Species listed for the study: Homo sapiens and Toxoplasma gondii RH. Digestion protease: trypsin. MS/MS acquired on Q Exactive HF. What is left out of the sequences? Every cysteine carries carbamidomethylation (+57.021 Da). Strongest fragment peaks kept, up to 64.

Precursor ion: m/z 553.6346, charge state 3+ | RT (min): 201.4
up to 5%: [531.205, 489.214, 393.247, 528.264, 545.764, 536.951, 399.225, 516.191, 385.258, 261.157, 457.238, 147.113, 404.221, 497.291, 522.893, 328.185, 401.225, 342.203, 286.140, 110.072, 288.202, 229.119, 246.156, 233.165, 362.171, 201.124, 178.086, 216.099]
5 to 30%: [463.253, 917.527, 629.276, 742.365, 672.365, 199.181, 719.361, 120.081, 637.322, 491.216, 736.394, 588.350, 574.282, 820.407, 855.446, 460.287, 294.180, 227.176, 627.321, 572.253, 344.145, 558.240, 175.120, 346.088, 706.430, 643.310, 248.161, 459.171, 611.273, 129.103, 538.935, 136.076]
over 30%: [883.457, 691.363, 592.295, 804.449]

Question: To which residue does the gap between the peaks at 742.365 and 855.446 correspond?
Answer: A residue mass of 113.084, that of leucine or isoleucine (L/I), matches the observed gap of 113.081.

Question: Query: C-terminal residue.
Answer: K (lysine).

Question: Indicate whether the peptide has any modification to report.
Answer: No, none to report.

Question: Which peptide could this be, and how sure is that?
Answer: {"LLDDDVALLVESQTK": 0.99}

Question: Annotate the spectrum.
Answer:
147.113	y(1)
248.161	y(2)
463.253	y(4)
592.295	y(5)
691.363	y(6)
804.449	y(7)
917.527	y(8)
227.176	b(2)
342.203	b(3)
572.253	b(5)
742.365	b(7)
855.446	b(8)
129.103	y(1)-H2O
574.282	y(5)-H2O
199.181	a(2)
201.124	LD-CO internal
216.099	SQ internal
229.119	LD internal
286.140	DVA internal
344.145	LDD internal
346.088	DDD internal
399.225	DVAL internal
459.171	LDDD internal

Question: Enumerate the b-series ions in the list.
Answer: b2, b3, b5, b7 and b8.

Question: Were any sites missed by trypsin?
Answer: Missed cleavages: none.

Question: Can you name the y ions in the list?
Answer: y1, y2, y4, y5, y6, y7 and y8.